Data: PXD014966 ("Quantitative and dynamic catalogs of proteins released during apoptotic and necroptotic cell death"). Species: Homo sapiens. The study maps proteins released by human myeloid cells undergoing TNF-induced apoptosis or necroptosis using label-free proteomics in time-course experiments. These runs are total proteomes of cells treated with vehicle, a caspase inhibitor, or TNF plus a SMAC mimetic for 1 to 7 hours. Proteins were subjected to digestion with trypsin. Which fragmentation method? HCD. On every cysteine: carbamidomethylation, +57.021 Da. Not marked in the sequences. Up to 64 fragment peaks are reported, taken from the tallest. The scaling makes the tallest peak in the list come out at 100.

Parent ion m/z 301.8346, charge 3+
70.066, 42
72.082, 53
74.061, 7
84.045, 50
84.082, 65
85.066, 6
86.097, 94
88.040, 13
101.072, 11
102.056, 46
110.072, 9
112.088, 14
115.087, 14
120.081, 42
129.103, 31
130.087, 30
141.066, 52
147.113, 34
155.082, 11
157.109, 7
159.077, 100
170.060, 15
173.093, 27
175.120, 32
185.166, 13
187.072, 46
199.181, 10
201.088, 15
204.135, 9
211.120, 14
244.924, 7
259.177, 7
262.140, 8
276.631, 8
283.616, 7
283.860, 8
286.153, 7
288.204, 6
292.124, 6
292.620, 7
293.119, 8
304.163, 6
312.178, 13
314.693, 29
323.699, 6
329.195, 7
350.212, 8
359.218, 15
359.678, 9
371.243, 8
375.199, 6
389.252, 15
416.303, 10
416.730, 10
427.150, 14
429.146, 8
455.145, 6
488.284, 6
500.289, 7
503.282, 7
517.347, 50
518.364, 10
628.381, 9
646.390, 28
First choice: ADAETLRK
Probability correct: 0.99
Modifications: none
Calculated monoisotopic mass: 902.4821 Da
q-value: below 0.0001
Organism: Homo sapiens
Residues the ladder does not order: L6-R7
Labelled peaks:
| m/z | ion |
|---|---|
| 159.077 | a2 |
| 86.097 | immonium L/I |
| 84.082 | immonium K-NH3 |
| 84.045 | immonium E-H2O |
| 517.347 | y4 |
| 102.056 | immonium E |
| 187.072 | b2 |
| 147.113 | y1 |
| 129.103 | y1-H2O |
| 130.087 | y1-NH3 |
| 314.693 | y5-H2O++ |
| 646.390 | y5 |
| 359.218 | y6++ |
| 112.088 | immonium R-NH3 |
| 88.040 | immonium D |
| 416.303 | y3 |
| 416.730 | y7++ |
| 628.381 | y5-H2O |
| 350.212 | y6-H2O++ |
| 371.243 | int. TLR |
| 259.177 | y4++ |
| 74.061 | y1++ |
| 323.699 | y5++ |